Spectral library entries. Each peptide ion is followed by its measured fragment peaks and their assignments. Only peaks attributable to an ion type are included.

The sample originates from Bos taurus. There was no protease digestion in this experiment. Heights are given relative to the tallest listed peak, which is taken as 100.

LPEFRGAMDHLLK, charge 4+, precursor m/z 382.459
104.052  3 [Imm-M]
110.071  89 [Imm-H]
129.102  34 [y1-H2O]
130.086  32 [y1-NH3]
147.112  44 [y1]
242.186  6 [y2-H2O]
255.672  6 [y4²⁺]
260.196  36 [y2]
366.175  5 [int. DHL]
373.279  13 [y3]
385.517  3 [b10³⁺]
396.547  7 [y10³⁺]
510.336  12 [y4]
625.364  6 [y5]
658.329  14 [int. PEFRGA]
884.458  3 [y8]
1126.542  16 [a10]
1154.532  20 [b10]
1187.633  39 [y10]
1298.659  38 [y11-H2O]
1316.672  100 [y11]
1413.725  58 [y12]
Match confidence: 0.99

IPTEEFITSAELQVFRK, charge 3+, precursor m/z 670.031
101.071  2 [Imm-Q]
120.080  8 [Imm-F]
129.102  7 [y1-H2O]
171.112  2 [int. PT-CO]
183.148  3 [a2]
199.106  2 [int. PT]
203.101  3 [int. TE-CO]
211.143  2 [b2]
231.097  1 [int. TE]
328.148  2 [int. PTE]
360.138  2 [int. TEE]
450.279  4 [y3]
457.190  3 [int. PTEE]
507.207  1 [int. TEEF]
539.307  1 [y9²⁺]
549.349  7 [y4]
604.258  3 [int. PTEEF]
664.025  2 [p-H2O³⁺]
677.406  12 [y5]
717.341  7 [b6]
790.493  10 [y6]
830.427  2 [b7]
919.532  9 [y7]
939.489  1 [y16-NH3²⁺]
990.571  3 [y8]
1000.496  1 [b9-H2O]
1077.602  7 [y9]
1178.651  17 [y10]
1291.730  8 [y11]
1438.801  4 [y12]
1567.841  8 [y13]
1696.880  17 [y14]
1779.914  4 [y15-H2O]
1797.929  31 [y15]
1894.984  100 [y16]
2008.065  16 [p]
Match confidence: 0.99